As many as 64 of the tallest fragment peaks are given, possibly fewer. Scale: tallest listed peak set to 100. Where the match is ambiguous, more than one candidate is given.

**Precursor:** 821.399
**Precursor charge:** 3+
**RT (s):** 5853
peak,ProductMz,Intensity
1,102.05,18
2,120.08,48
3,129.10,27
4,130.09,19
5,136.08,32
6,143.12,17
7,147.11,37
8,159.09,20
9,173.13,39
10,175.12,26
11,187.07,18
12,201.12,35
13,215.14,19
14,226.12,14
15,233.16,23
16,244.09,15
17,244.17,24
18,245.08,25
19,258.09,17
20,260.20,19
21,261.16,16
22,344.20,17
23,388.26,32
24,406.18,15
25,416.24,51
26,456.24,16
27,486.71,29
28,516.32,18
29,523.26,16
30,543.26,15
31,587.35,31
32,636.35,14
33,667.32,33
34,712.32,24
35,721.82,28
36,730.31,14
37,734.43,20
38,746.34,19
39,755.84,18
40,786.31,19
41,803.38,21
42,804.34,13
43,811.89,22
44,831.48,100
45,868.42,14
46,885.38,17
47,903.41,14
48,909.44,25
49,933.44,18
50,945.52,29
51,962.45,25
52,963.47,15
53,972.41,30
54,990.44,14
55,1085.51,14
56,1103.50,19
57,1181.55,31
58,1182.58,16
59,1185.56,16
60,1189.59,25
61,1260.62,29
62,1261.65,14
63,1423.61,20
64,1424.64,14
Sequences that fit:
- VSN(-17.03)GAGTM(+15.99)SVSLVADENPFAQGALK [likely, 65%]
- other [long shot, 35%]
Annotated peaks:
- 102.05: immonium E
- 120.08: immonium F
- 129.10: y1-H2O
- 130.09: y1-NH3
- 147.11: y1
- 260.20: y2
- 388.26: y4
- 416.24: y8 2+
- 516.32: y5
- 587.35: y6
- 734.43: y7
- 786.31: b9-H2O
- 831.48: y8
- 885.38: b10-H2O
- 945.52: y9
- 972.41: b11-H2O
- 990.44: b11
- 1085.51: b12-H2O
- 1103.50: b12
- 1185.56: b13-NH3
- 1189.59: y11
- 1260.62: y12

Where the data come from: Species in the dataset: Homo sapiens and Mus musculus. Conditions of this sample: material: pancreatic islets. Protease for the digest: trypsin. Note that the data were acquired on Q Exactive with HCD fragmentation.